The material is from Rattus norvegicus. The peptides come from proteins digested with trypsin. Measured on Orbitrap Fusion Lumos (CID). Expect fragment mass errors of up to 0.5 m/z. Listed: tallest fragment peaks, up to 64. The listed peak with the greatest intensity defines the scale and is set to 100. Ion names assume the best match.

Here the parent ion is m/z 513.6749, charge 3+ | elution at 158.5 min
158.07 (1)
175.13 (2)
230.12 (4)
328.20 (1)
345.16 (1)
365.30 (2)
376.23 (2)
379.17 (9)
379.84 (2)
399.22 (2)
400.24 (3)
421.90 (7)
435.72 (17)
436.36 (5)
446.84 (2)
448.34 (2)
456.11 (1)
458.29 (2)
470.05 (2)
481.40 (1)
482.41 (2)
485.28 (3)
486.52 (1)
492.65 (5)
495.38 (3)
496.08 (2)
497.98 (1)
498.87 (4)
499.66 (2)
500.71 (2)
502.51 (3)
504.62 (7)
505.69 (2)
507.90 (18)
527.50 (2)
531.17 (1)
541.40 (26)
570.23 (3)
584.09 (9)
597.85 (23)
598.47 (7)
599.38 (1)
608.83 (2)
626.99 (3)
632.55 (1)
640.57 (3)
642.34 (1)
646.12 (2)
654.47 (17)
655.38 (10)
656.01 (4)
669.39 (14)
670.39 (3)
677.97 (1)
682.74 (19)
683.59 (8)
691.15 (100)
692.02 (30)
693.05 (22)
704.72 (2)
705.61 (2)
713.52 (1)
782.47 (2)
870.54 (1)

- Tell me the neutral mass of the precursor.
  Subtract 1.00728 from the m/z and multiply the result by 3: 1538.003 Da.

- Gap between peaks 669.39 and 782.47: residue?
  Between the peaks lies a gap of 113.08, matching leucine or isoleucine (L/I), for which the residue mass is 113.08.

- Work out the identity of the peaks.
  [(175.13, "y1"), (669.39, "y6"), (782.47, "y7"), (626.99, "y9++"), (400.24, "b2"), (379.17, "b3++"), (435.72, "b4++"), (541.40, "b6++"), (597.85, "b7++"), (654.47, "b8++"), (682.74, "b9++"), (507.90, "precursor-H2O+++"), (670.39, "y6 M+1")]

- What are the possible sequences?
  [TMT6plex]-GLK[TMT6plex]LPNLLGR
Estimated probability: 99%

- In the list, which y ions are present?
  y1, y6, y7 and y9.

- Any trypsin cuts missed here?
  1 (after K3).

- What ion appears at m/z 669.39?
  The peak at m/z 669.39 is assigned to y6, which represents the last 6 residues (PNLLGR), charge 1+.